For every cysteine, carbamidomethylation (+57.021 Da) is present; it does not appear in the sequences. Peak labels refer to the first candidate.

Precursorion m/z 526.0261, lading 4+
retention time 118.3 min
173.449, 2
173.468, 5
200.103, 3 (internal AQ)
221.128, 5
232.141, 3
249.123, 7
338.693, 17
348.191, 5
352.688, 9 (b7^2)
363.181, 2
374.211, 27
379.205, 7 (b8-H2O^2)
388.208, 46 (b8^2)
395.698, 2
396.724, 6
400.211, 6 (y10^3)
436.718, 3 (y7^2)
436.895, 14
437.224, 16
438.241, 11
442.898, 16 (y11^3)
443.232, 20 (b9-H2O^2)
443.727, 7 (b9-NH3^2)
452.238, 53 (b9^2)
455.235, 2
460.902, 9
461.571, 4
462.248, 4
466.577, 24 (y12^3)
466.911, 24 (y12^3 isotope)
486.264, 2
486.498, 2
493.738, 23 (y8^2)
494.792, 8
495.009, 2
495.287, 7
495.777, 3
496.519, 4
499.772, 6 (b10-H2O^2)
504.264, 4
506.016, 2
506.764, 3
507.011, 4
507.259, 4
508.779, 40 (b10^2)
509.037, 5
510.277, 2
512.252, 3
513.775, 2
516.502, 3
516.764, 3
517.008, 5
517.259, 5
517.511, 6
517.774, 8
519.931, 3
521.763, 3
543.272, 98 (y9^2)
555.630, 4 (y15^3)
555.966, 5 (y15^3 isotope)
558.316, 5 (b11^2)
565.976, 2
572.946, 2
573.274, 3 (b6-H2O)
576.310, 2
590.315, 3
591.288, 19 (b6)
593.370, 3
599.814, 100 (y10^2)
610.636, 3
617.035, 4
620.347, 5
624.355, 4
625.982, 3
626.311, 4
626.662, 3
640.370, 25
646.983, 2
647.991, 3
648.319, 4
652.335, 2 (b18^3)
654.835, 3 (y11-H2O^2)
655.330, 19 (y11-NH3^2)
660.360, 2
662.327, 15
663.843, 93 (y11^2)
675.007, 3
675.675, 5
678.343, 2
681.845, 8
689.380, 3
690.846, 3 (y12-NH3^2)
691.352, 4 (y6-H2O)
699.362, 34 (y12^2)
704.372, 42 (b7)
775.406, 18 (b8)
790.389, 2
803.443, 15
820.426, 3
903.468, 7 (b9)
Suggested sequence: LGHEPGLAQLVNYYRGADK 99%
PTMs: none
Chemical formula: C94H145N27O28
Precursor mass error: +0.0 ppm
Intensity explained: 67%
Bonds covered: 9 of 18
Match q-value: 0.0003
Protein match: Tubulin--tyrosine ligase (Ttl, P38585)
Order not fixed by the main ion series: L1-E4, P5-G6, Y13-D18

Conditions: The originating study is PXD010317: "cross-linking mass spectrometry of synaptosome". Origin (species): Mus musculus. Conditions of this sample: run type: fraction series; strain: C57BL/6; material: hippocampus; extract: synaptosome fraction; treatment: DSSO cross-linking; fraction: SCX fraction 19. Cleaved with trypsin. The fragmentation method was CID, and the measurements were made on LTQ Orbitrap Elite.